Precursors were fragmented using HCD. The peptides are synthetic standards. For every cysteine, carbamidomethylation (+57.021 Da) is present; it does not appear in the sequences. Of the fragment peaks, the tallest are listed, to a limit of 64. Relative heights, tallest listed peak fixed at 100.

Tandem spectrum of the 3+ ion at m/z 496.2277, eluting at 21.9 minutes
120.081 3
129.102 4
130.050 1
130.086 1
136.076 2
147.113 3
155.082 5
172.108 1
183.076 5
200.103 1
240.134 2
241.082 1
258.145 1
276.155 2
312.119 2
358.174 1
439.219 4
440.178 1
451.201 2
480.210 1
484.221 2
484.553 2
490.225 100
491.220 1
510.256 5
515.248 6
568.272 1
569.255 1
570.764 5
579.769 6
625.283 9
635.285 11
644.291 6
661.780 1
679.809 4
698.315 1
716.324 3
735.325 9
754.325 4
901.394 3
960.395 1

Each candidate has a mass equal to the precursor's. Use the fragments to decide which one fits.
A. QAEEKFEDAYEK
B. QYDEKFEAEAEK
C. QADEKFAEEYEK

Answer: A
Per candidate, the matched b and y ions number 13 for A, 3 for B and 7 for C.

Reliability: 99%
Fragment matches:
- Imm-F, 120.08
- y1-H2O, 129.10
- y1-NH3, 130.09
- Imm-Y, 136.08
- y1, 147.11
- a2, 172.11
- b2-NH3, 183.08
- b2, 200.10
- y2-H2O, 258.15
- y2, 276.16
- b3-NH3, 312.12
- b6-H2O++, 358.17
- y3, 439.22
- b4-H2O, 440.18
- y7++, 451.20
- b8-H2O++, 480.21
- p-H2O+++, 490.23
- y4, 510.26
- y8++, 515.25
- b5-H2O, 568.27
- b5-NH3, 569.26
- y9-H2O++, 570.76
- y9++, 579.77
- y5, 625.28
- y10-H2O++, 635.29
- y10++, 644.29
- b11-H2O++, 661.78
- y11++, 679.81
- b6-NH3, 716.32
- y6, 754.33
- y7, 901.39
- b8-NH3, 960.40